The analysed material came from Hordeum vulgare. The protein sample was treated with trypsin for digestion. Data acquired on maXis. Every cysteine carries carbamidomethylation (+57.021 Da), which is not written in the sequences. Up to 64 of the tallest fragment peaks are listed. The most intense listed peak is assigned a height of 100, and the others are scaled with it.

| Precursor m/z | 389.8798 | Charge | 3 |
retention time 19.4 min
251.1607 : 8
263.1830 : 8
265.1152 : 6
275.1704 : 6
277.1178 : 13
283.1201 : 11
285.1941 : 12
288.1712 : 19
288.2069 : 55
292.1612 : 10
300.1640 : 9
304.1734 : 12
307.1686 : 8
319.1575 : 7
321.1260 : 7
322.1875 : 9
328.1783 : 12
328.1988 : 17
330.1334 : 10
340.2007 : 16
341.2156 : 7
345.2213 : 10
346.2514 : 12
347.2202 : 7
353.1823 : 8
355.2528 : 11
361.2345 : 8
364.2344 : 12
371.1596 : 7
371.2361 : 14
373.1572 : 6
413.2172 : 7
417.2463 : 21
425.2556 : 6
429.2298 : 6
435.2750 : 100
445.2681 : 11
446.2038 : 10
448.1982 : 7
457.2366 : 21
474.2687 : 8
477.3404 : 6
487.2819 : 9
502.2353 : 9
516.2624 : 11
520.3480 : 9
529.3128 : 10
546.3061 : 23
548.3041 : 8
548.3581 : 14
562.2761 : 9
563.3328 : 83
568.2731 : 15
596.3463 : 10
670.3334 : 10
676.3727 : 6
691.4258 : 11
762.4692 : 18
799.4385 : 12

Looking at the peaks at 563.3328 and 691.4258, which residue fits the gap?
The interval measures 128.0930 and matches lysine (K), residue mass 128.0950.

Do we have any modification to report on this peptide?
Negative.

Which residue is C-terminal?
Arginine, i.e. R.

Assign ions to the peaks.
b2 277.1178
y2 288.2069
internal AKQ 328.1988
internal EEA 330.1334
y3 435.2750
y4-NH3 546.3061
y4 563.3328
y5 691.4258
y6 762.4692

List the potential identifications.
1. FEEAKQFIR (confidence 0.99)

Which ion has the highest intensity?
It is y3 at m/z 435.2750: the last 3 residues (FIR), charge 1+.

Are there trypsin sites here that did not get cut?
1, on the C-terminal side of K5.

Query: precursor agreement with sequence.
The calculated m/z is 389.8767, so the error is +7.8 ppm.